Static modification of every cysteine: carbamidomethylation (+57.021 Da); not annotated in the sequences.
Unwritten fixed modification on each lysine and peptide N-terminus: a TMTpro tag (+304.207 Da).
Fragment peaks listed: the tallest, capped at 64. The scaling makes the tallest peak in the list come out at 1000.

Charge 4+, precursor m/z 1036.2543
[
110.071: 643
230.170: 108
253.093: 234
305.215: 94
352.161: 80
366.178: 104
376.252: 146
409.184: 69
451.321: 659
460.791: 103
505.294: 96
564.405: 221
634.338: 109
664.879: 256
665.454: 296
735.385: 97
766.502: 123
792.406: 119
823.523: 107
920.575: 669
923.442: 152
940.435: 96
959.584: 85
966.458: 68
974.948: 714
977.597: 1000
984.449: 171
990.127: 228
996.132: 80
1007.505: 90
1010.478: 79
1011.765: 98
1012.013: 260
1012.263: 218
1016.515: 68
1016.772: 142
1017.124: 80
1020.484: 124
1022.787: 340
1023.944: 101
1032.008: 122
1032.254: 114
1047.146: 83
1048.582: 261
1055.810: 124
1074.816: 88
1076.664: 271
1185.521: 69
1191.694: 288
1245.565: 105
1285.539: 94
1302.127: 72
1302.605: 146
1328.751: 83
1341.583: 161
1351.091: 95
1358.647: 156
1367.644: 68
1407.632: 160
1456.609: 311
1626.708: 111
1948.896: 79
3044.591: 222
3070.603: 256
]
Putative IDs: {"AEETGMSSEDDGLPRS(ph)PPEMSLLHDVGPGTTIK": "almost certain"}
Formula: C160[13C]14H284N41[15N]4O64PS2 | Monoisotopic mass: 4140.9882 Da | Error: -0.0 ppm | Matched intensity: 85% | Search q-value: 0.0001 | Organism: Mus musculus | Observed mass: 4140.988 Da | Order not fixed by the main ion series: S8-D10, G12-L13, P14-R15, P17-E19, M20-L22
What each peak is: 977.60 = y_7; 974.95 = b_16-H3PO4²⁺; 920.58 = y_6; 451.32 = y_1; 110.07 = imm. H; 1022.79 = b_25³⁺; 1456.61 = b_11; 665.45 = y_3; 1191.69 = y_9; 1076.66 = y_8; 1048.58 = y_17²⁺; 1012.01 = p-H3PO4⁴⁺ iso1; 664.88 = y_10²⁺; 253.09 = internal HD; 564.41 = y_2; 1012.26 = p-H3PO4⁴⁺ iso2; 984.45 = b_24³⁺; 1341.58 = b_10; 1407.63 = b_23²⁺; 1358.65 = b_23-H3PO4²⁺; 923.44 = b_6; 376.25 = b_1; 1055.81 = b_26³⁺; 766.50 = y_4; 1032.01 = p-NH3⁴⁺; 792.41 = b_5; 1032.25 = p-NH3⁴⁺ iso1; 1626.71 = b_13; 634.34 = b_3; 823.52 = y_5; 1245.57 = b_21-H3PO4²⁺; 366.18 = internal LHD; 460.79 = y_6²⁺; 1023.94 = b_16²⁺; 1011.77 = p-H3PO4⁴⁺; 735.39 = b_4; 505.29 = b_2; 940.44 = b_15²⁺; 1351.09 = b_22²⁺; 1285.54 = b_21-H2O²⁺; 305.22 = cleaved tag; 1074.82 = b_27³⁺; 959.58 = y_7-H2O; 1328.75 = y_10; 352.16 = internal HDV; 1948.90 = b_16-H3PO4; 1010.48 = b_7; 1185.52 = b_19²⁺; 409.18 = internal HDVG

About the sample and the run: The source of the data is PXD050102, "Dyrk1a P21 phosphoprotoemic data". Sample from Mus musculus. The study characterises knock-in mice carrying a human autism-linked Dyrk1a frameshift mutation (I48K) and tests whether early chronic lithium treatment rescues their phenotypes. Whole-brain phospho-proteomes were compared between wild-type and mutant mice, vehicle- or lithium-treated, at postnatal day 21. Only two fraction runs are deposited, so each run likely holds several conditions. Conditions of this sample: material: whole brain; time: postnatal day 21; extract: phosphopeptide immunoaffinity enrichment. Proteolysis: trypsin. Acquisition: HCD on Orbitrap Fusion.